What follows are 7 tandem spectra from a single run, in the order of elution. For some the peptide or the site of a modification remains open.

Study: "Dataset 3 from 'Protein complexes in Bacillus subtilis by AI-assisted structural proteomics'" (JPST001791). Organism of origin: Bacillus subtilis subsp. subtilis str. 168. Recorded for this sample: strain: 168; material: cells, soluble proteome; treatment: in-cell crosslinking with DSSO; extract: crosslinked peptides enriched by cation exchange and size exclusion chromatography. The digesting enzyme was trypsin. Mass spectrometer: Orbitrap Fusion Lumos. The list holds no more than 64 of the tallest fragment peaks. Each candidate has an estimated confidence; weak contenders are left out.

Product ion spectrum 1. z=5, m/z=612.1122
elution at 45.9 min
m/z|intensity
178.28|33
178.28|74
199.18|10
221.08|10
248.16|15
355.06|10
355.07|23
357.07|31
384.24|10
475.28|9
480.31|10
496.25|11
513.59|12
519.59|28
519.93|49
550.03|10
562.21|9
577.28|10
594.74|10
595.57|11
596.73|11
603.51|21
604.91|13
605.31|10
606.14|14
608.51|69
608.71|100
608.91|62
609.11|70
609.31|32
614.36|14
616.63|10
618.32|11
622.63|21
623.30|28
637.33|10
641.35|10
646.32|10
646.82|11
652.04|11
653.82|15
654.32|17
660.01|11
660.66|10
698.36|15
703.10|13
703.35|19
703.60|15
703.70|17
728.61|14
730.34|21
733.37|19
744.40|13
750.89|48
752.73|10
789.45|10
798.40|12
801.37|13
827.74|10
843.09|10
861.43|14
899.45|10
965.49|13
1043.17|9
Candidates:
* KSFLTSAETLIHGDLHTGSIFASEHETK (probable)
PTMs: none
Formula: C135H210N36O45
Bonds covered: 9 of 27
Source protein: Methylthioribose kinase (mtnK, O31663)
Species: Bacillus subtilis
Ion assignments:
mz,ion
248.16,y2
730.34,y6
801.37,y7
653.82,y12²⁺
519.59,y14³⁺
622.63,y17³⁺
798.40,y22³⁺
965.49,b9
750.89,b14²⁺
703.70,b20³⁺
752.73,b21³⁺
496.25,y4-H2O
608.51,parent-H2O⁵⁺
608.71,parent-NH3⁵⁺
519.93,y14³⁺ 13C
608.91,parent-NH3⁵⁺ 13C
609.11,parent-NH3⁵⁺ 13C2
609.31,parent-NH3⁵⁺ 13C3
654.32,y12²⁺ 13C

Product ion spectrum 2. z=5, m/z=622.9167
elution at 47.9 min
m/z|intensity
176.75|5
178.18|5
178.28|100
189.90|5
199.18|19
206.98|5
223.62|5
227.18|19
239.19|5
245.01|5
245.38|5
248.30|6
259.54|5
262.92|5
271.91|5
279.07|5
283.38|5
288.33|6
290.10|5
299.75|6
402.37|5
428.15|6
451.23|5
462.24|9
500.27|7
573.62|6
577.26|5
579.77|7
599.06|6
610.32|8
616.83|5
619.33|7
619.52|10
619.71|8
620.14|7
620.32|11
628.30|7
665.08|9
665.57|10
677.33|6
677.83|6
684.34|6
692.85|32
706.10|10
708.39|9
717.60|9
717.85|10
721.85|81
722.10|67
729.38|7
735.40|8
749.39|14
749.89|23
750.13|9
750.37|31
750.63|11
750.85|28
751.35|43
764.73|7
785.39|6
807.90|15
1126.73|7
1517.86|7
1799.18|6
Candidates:
* LLLDIHGQHDNQLLM[+15.9949]EDENHLQLLDK (uncertain)
Ion assignments:
mz,ion
677.33,y11²⁺
750.85,y12²⁺
227.18,b2
692.85,b12²⁺
462.24,b12³⁺
749.39,b13²⁺
620.32,b11-NH3²⁺
684.34,b12-NH3²⁺
199.18,a2
619.52,parent-NH3⁵⁺
619.71,parent-NH3⁵⁺ 13C
677.83,y11²⁺ 13C
749.89,b13²⁺ 13C
751.35,y12²⁺ 13C

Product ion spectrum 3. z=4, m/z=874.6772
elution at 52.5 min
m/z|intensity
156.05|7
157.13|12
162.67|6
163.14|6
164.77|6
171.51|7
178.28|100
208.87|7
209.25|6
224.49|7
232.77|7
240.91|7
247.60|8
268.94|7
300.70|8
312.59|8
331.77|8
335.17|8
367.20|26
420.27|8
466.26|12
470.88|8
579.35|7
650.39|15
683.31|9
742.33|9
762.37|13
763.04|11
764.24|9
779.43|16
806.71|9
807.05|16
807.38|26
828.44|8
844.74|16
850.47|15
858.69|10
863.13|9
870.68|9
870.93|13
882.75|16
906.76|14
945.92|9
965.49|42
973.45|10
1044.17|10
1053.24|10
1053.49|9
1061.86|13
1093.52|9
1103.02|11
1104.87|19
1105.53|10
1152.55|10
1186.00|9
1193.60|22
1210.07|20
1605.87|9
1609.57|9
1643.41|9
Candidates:
* LAETLSSYFHKPMHSVNC[+71.0371]SVDLDAEALVGYK (probable)
Source protein: Uncharacterized protein YojN (yojN, O31850)
Species: Bacillus subtilis
Ion assignments:
mz,ion
367.20,y3
466.26,y4
579.35,y5
650.39,y6
779.43,y7
850.47,y8
965.49,y9
1193.60,y11
806.71,b21³⁺
882.75,b23³⁺
1093.52,b19-H2O²⁺
157.13,a2
807.05,b21³⁺ 13C
807.38,b21³⁺ 13C2

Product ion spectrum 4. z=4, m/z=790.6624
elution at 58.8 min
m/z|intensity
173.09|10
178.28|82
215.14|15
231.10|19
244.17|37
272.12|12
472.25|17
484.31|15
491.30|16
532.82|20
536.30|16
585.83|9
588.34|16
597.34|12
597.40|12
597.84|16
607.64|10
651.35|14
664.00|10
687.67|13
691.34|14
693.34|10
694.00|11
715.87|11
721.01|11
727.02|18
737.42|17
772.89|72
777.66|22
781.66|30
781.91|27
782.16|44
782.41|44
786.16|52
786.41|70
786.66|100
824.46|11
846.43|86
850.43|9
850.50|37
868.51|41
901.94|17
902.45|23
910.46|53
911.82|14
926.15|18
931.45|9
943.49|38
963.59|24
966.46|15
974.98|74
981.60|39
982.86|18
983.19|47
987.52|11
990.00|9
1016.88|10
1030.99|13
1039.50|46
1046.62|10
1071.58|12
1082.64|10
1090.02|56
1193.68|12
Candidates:
* EAALKLELLTEEQFNEMVKPEDMVKPK (secure)
PTMs: none
Formula: C140H231N33O45S2
Bonds covered: 13 of 26
Source protein: Fumarate hydratase class II (fumC, P07343)
Species: Bacillus subtilis
Ion assignments:
mz,ion
244.17,y2
943.49,y8
472.25,y8²⁺
1071.58,y9
536.30,y9²⁺
585.83,y10²⁺
651.35,y11²⁺
715.87,y12²⁺
772.89,y13²⁺
910.46,y15²⁺
974.98,y16²⁺
1039.50,y17²⁺
693.34,y17³⁺
1090.02,y18²⁺
727.02,y18³⁺
272.12,b3
868.51,b8
981.60,b9
491.30,b9²⁺
1082.64,b10
901.94,y15-NH3²⁺
966.46,y16-NH3²⁺
1030.99,y17-NH3²⁺
737.42,b7-H2O
850.50,b8-H2O
963.59,b9-H2O
532.82,b10-H2O²⁺
1193.68,b11-H2O
597.34,b11-H2O²⁺
173.09,a2
786.16,parent-H2O⁴⁺
786.41,parent-NH3⁴⁺
215.14,internal-LT
231.10,internal-TE
484.31,internal-LKLE
597.84,b11-H2O²⁺ 13C
786.66,parent-NH3⁴⁺ 13C
902.45,y15-NH3²⁺ 13C

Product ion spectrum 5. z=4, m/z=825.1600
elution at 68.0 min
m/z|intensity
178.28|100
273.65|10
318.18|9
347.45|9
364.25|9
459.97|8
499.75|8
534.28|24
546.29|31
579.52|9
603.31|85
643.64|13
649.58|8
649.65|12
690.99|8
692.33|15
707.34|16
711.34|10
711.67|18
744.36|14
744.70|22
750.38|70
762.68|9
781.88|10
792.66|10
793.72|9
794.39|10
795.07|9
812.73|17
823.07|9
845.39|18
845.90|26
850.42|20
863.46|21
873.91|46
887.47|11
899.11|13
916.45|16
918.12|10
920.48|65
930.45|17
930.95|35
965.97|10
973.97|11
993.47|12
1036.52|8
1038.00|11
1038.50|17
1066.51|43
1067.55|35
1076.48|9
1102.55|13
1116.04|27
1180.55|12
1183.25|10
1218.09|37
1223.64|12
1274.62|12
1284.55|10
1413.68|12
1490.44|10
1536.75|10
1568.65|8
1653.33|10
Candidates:
* GLHSFREEQTIDFEGLSGAGVFGIFGPTGSGK (probable)
PTMs: none
Formula: C148H221N39O47
Bonds covered: 13 of 31
Source protein: Nuclease SbcCD subunit C (sbcC, O06714)
Species: Bacillus subtilis
Ion assignments:
mz,ion
546.29,y6
273.65,y6²⁺
603.31,y7
750.38,y8
863.46,y9
920.48,y10
1067.55,y11
534.28,y11²⁺
1223.64,y13
1413.68,b12
707.34,b12²⁺
845.39,b14²⁺
873.91,b15²⁺
930.45,b16²⁺
973.97,b17²⁺
649.65,b17³⁺
1038.00,b19²⁺
692.33,b19³⁺
1066.51,b20²⁺
711.34,b20³⁺
1116.04,b21²⁺
744.36,b21³⁺
1218.09,b23²⁺
1274.62,b24²⁺
899.11,b25³⁺
918.12,b26³⁺
993.47,b18-H2O²⁺
318.18,internal-FGI
711.67,b20³⁺ 13C
744.70,b21³⁺ 13C
845.90,b14²⁺ 13C
930.95,b16²⁺ 13C
1038.50,b19²⁺ 13C

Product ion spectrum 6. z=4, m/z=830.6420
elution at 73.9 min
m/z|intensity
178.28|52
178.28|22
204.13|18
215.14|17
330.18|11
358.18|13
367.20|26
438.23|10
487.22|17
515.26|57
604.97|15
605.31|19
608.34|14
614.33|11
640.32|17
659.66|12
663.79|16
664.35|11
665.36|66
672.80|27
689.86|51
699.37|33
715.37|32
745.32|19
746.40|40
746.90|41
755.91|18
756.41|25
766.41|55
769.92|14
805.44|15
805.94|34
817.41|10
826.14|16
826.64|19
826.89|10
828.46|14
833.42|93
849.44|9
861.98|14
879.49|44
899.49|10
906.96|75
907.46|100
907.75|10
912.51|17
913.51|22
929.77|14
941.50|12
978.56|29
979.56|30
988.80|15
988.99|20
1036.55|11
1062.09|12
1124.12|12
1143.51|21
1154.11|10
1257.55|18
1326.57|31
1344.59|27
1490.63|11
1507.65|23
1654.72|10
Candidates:
* [-17.0265]-QFVELQHDYNSYFC[+71.0371]IVDQHAITVPQDR (probable)
Source protein: Tryptophan--tRNA ligase (trpS, P21656)
Species: Bacillus subtilis
Ion assignments:
mz,ion
515.26,y4
614.33,y5
715.37,y6
828.46,y7
899.49,y8
1036.55,y9
640.32,y11²⁺
689.86,y12²⁺
746.40,y13²⁺
833.42,y14²⁺
906.96,y15²⁺
604.97,y15³⁺
358.18,b3
487.22,b4
1143.51,b9
1257.55,b10
1344.59,b11
672.80,b11²⁺
1507.65,b12
1654.72,b13
1326.57,b11-H2O
663.79,b11-H2O²⁺
1490.63,b12-NH3
745.32,b12-H2O²⁺
330.18,a3
826.14,parent-H2O⁴⁺
215.14,internal-IT
605.31,y15³⁺ 13C
746.90,y13²⁺ 13C
907.46,y15²⁺ 13C

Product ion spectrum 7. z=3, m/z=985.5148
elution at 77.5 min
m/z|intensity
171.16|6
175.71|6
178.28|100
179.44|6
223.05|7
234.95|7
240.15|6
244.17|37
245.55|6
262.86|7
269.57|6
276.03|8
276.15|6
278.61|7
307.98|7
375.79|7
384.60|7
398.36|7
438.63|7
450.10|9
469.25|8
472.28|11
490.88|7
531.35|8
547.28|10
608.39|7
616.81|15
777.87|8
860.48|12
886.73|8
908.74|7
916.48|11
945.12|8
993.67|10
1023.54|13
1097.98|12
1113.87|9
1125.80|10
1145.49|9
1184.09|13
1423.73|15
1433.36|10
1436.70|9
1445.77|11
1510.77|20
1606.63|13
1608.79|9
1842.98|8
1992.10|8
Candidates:
* VAC[+71.0371]ETSVTTGLVLVSGEITTSTYVDIPK (uncertain)
Ion assignments:
mz,ion
244.17,y2
472.28,y4
1023.54,y9
1423.73,y13
1510.77,y14
1992.10,y19